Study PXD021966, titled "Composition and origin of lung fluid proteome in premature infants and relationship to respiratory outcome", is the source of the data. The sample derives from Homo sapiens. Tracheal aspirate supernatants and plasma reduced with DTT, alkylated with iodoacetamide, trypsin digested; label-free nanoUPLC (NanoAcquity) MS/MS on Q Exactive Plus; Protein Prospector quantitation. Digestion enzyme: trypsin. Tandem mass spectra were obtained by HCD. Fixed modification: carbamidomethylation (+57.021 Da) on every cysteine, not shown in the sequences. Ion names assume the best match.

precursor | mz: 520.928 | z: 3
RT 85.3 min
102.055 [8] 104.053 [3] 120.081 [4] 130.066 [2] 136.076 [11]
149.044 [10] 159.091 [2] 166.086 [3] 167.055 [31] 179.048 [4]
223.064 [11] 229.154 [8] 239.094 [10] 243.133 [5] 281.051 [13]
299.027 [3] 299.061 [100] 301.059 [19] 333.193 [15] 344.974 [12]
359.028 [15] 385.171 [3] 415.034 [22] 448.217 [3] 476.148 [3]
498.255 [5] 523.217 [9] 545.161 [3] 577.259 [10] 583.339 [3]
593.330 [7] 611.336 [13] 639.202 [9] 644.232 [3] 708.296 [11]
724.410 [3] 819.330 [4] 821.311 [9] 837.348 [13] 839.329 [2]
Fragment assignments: 333.193 -> y2 | 448.217 -> y3 | 577.259 -> y4 | 708.296 -> y5 | 837.348 -> y6 | 385.171 -> b4 | 498.255 -> b5 | 611.336 -> b6 | 724.410 -> b7 | 819.330 -> y6-H2O | 593.330 -> b6-H2O | 583.339 -> a6 | 102.055 -> immonium E | 104.053 -> immonium M | 159.091 -> immonium W
Proposed sequence: GPTELLIEMEDWK [99%]
Modifications: none | Explained intensity: 24%